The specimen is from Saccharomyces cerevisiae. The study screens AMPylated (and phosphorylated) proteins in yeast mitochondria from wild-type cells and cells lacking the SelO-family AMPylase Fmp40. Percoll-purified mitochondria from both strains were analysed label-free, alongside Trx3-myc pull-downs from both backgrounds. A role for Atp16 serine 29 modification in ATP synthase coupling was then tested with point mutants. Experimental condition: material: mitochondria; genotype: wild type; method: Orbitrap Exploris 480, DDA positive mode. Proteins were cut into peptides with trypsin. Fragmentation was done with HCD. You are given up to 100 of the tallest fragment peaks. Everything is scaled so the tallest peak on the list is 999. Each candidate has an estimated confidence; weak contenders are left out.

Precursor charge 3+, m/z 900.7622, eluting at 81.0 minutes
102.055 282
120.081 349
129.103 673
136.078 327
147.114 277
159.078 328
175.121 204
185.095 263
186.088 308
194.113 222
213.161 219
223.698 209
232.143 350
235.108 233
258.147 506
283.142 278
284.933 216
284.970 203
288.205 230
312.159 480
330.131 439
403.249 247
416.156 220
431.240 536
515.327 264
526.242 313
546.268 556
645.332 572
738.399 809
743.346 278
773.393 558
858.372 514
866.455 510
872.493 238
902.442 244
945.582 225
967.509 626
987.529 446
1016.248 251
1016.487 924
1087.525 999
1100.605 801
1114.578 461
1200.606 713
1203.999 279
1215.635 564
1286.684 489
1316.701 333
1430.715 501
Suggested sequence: EAEINWDPVDMTVLANEQVDAQGR (prob. 99%)
Precursor mass error: +5.6 ppm; Backbone bonds with an ion: 13 of 23; Protein match: Leucine--tRNA ligase, mitochondrial (NAM2, P11325); Residues: 167-190; Taxon: Saccharomyces cerevisiae; Precursor neutral mass: 2699.265 Da
Assignments: 1087.525 y10, 1016.487 y9, 1200.606 y11, 645.332 y6, 773.393 y7, 546.268 y5, 431.240 y4, 858.372 b7, 312.159 int(DPV), 330.131 b3, 232.143 y2, 102.055 a1, 743.346 b6, 902.442 y8, 175.121 y1